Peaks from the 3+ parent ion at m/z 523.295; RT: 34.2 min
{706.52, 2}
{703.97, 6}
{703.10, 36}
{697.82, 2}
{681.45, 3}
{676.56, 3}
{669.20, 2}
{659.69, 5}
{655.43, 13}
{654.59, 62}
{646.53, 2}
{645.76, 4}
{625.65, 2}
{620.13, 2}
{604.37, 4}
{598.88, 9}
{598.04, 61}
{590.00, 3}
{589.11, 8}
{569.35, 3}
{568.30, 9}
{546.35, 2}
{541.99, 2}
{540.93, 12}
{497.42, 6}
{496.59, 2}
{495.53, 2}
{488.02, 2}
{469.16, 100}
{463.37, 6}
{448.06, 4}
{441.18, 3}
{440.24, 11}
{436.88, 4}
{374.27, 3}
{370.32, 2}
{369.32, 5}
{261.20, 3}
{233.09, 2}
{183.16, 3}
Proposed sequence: YPINSVNVLKAHGR [99%]
Calculated monoisotopic mass: 1566.8631 Da
Share of listed intensity explained: 79%
Cleavages seen: 9 of 13
Protein: T-complex protein 1 subunit alpha (TCP1, Q5ZMG9)
Residues: 193-206
Taxon: Gallus gallus
Neutral mass: 1566.863 Da
Order not fixed by the main ion series: V6-V8, H12-R14
Fragment assignments:
233.09 → a2
261.20 → b2
369.32 → y3
370.32 → y3 13C
374.27 → b3
440.24 → y4
441.18 → y4 13C
469.16 → y13^3+
497.42 → y9^2+
540.93 → y10^2+
568.30 → y5
569.35 → y5 13C
589.11 → y11-18^2+
598.04 → y11^2+
654.59 → y12^2+
681.45 → y6
703.10 → y13^2+

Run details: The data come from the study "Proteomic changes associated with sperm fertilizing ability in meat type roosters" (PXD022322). Material from Gallus gallus was analysed. Recorded for this sample: material: spermatozoa. enzyme=trypsin. Data were collected on LTQ Orbitrap Velos. Fragment masses are of low resolution, good to about 0.5 m/z.